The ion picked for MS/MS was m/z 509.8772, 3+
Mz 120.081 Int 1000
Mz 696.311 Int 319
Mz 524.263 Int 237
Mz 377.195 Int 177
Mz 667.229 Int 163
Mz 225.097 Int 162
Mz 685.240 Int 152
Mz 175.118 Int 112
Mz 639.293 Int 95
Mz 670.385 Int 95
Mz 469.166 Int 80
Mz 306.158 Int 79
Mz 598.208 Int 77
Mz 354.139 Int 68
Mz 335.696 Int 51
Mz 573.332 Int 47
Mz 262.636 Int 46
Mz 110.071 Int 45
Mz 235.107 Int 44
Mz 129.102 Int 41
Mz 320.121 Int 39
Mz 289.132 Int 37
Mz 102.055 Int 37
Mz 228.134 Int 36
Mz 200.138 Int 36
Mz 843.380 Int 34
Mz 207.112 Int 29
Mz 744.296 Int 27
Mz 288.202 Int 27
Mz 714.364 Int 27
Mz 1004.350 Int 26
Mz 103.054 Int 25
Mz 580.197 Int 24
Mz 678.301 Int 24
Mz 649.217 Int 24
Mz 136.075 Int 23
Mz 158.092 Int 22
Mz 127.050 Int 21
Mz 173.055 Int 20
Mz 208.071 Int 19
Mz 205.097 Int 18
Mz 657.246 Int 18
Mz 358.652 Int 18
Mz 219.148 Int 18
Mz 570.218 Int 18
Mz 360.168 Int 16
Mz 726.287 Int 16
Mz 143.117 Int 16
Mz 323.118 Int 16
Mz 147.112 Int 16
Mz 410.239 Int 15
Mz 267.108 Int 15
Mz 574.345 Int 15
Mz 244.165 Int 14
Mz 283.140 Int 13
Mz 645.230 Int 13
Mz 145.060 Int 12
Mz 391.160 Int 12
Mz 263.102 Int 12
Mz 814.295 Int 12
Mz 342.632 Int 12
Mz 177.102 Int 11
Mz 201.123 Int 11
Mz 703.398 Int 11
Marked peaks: 175.12 -> y1 +R, 306.16 -> y2 +M, 377.20 -> y3 +A, 524.26 -> y4 +F, 262.64 -> y4^2+, 639.29 -> y5 +D, 696.31 -> y6 +G, 843.38 -> y7 +F, 225.10 -> b2 +SH, 354.14 -> b3 +E, 469.17 -> b4 +D, 598.21 -> b5 +E, 685.24 -> b6 +S, 1004.35 -> b9 +FGD, 158.09 -> y1-NH3, 289.13 -> y2-NH3, 360.17 -> y3-NH3, 678.30 -> y6-H2O, 580.20 -> b5-H2O, 667.23 -> b6-H2O, 814.30 -> b7-H2O, 570.22 -> a5, 657.25 -> a6, 145.06 -> internal-GD-CO, 173.06 -> internal-GD, 177.10 -> internal-FG-CO, 205.10 -> internal-FG, 207.11 -> internal-SF-CO, 235.11 -> internal-SF, 263.10 -> internal-DF, 267.11 -> internal-HE, 320.12 -> internal-FGD, 391.16 -> internal-GDFA, 102.06 -> imm. E, 110.07 -> imm. H, 120.08 -> imm. F
Candidates:
  SHEDESFGDFAMR 0.99
PTMs: none
Chemical formula: C64H90N18O24S
Theoretical neutral mass: 1526.6096 Da
Precursor mass error: +0.1 ppm
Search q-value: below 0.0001
Observed mass: 1526.610 Da
Residues whose order the peaks leave open: S1-H2

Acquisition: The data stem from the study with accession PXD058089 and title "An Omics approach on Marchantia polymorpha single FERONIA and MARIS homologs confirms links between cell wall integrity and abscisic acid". The material is from Marchantia polymorpha. Experimental condition: run type: fraction series; material: thallus with rhizoids; pooled conditions: Tak-1, Tak-2, Mpfer-1, Mpmri-1; extract: strong cation exchange fractionation; fraction: SCX fraction 8. The peptides result from digestion with trypsin. Spectra from Q Exactive Plus, fragmentation method HCD.